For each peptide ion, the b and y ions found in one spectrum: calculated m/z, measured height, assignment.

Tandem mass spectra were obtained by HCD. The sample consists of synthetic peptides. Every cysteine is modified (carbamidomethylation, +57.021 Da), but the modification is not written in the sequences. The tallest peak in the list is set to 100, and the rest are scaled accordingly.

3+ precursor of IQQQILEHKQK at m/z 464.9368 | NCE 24
147.113 3 y1
242.150 38 b2
270.666 4 y4++
275.171 4 y2
335.188 1 y5++
370.208 4 b3
391.730 6 y6++
403.266 4 y3
448.272 5 y7++
498.267 4 b4
512.301 11 y8++
540.325 8 y4
559.819 3 b9++
576.330 100 y9++
611.351 4 b5
623.849 4 b10++
640.359 68 y10++
669.368 7 y5
782.452 7 y6
895.536 3 y7
1023.595 1 y8

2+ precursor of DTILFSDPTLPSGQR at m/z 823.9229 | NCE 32
175.119 5 y1
217.082 11 b2
330.166 34 b3
360.199 2 y3
428.238 2 y8++
443.250 14 b4
447.231 1 y4
544.284 43 y5
590.318 3 b5
657.368 5 y6
758.416 3 y7
855.468 100 y8
970.495 12 y9
1057.527 29 y10
1204.596 28 y11
1317.680 9 y12

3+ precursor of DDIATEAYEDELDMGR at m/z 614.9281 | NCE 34
175.119 16 y1
231.061 100 b2
344.145 18 b3
415.182 12 b4
516.230 5 b5
564.237 13 y9++
591.292 7 y5
599.756 6 y10++
645.273 8 b6
720.334 19 y6
750.320 5 y13++
835.361 18 y7
1198.505 6 y10
1327.547 4 y11

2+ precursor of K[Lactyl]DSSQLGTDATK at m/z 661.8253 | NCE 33
147.113 52 y1
248.160 21 y2
316.150 71 b2
319.198 24 y3
403.182 41 b3
434.225 21 y4
504.254 5 y10++
535.272 15 y5
592.294 82 y6
618.273 6 b5
705.378 51 y7
731.357 7 b6
833.436 17 y8
889.426 5 b8
920.468 37 y9
1007.500 100 y10
1122.527 56 y11

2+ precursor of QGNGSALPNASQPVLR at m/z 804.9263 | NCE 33
175.119 8 y1
186.087 4 b2
547.819 4 y10++
612.383 12 y5
699.415 12 y6
770.452 10 y7
884.495 18 y8
1094.632 100 y10

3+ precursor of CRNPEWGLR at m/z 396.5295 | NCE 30
175.119 16 y1
216.095 2 b3++
264.621 2 b4++
288.203 3 y2
317.139 10 b2
329.142 1 b5++
345.224 33 y3
379.203 3 y6++
431.182 100 b3
514.275 6 y8++
531.304 75 y4
657.277 18 b5
660.346 7 y5

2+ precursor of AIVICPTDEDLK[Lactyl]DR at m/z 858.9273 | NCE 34
175.119 23 y1
185.128 50 b2
284.197 59 b3
290.146 4 y2
397.281 9 b4
490.262 4 y3
580.775 7 y9++
603.346 20 y4
718.373 7 y5
847.416 16 y6
962.443 7 y7
1063.490 10 y8
1160.543 100 y9

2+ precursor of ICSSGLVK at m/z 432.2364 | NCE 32
147.113 11 y1
246.181 16 y2
274.122 11 b2
359.265 3 y3
375.694 7 y7++
416.287 6 y4
503.319 11 y5
505.208 12 b5
590.351 75 y6
750.381 100 y7

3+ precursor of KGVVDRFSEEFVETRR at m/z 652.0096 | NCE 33
175.119 100 y1
216.638 11 y3++
404.227 26 y6++
468.749 16 y7++
499.287 5 b5
561.310 11 y4
574.291 11 b10++
647.825 5 b11++
650.320 11 y10++
660.379 5 y5
728.371 11 y11++
835.418 16 y13++
884.952 5 y14++
890.455 16 b15++
913.463 21 y15++

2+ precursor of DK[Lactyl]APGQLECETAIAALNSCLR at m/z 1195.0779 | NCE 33
175.119 66 y1
288.203 15 y2
316.150 99 b2
387.187 100 b3
484.240 5 b4
669.320 10 b6
782.404 17 b7
911.447 10 b8

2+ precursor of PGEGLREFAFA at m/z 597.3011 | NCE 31
155.081 23 b2
237.123 62 y2
284.124 18 b3
308.160 3 y3
341.146 4 b4
370.190 8 b7++
370.690 1 y6++
443.725 29 b8++
454.230 2 b5
479.243 92 b9++
552.777 30 b10++
610.331 5 b6
739.373 7 b7
740.373 8 y6
853.457 4 y7
886.442 16 b8
910.478 19 y8
957.479 100 b9
1039.521 17 y9
1096.542 42 y10
1104.547 7 b10

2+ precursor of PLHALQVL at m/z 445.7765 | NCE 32
132.102 61 y1
210.124 4 b4++
211.144 2 b2
231.170 29 y2
266.666 13 b5++
330.695 67 b6++
348.203 38 b3
380.229 2 b7++
419.240 79 b4
532.324 89 b5
660.383 100 b6
759.451 13 b7

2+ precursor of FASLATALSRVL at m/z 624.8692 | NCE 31
132.102 12 y1
219.113 45 b2
231.170 4 y2
306.145 39 b3
387.271 8 y3
419.229 6 b4
474.303 28 y4
490.266 7 b5
509.788 4 b10++
587.388 36 y5
591.314 1 b6
658.425 43 y6
662.351 1 b7
759.472 100 y7
830.509 88 y8
943.594 18 y9
1018.568 6 b10
1030.625 37 y10
1101.663 5 y11